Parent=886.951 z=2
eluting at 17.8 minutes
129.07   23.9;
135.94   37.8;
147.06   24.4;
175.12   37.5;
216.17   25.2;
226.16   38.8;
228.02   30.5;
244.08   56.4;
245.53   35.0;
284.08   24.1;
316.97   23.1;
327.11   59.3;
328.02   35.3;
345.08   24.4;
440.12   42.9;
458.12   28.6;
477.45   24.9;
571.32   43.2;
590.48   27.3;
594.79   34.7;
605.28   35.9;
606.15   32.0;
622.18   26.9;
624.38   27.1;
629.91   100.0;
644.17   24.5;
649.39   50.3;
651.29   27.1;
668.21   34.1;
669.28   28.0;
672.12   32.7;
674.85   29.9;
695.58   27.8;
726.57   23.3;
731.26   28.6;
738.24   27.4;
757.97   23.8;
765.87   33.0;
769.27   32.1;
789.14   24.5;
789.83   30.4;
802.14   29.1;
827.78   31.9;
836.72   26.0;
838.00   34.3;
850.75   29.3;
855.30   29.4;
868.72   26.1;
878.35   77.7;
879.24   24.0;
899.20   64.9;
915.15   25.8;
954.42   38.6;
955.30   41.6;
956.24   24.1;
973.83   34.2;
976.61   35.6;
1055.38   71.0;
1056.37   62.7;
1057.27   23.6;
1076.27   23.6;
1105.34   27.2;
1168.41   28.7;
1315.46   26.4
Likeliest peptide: NETIFITNATHEQVR
Chance of being right: 0.99
Modifications: none
Molecular formula: C76H121N23O26
Calculated monoisotopic mass: 1771.8853 Da
Matched intensity: 26%
Neutral mass: 1771.887 Da
Order taken from the database: N1-E2, N8-A9, H11-V14
Peak annotations:
mz,ion
175.12,y1+
216.17,a2+
244.08,b2+
316.97,a3+
327.11,b3-H2O+
345.08,b3+
440.12,b4-H2O+
458.12,b4+
605.28,b5+
651.29,y5-NH3+
668.21,y5+
765.87,y13++
769.27,y6+
954.42,y8+
1055.38,y9+

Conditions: Species listed for the study: Drosophila melanogaster and Homo sapiens. Recorded for this sample: strain: S2. Proteins were proteolysed with trypsin. The mass spectrometer was Orbitrap Fusion. Fragment tolerance: 0.5 m/z.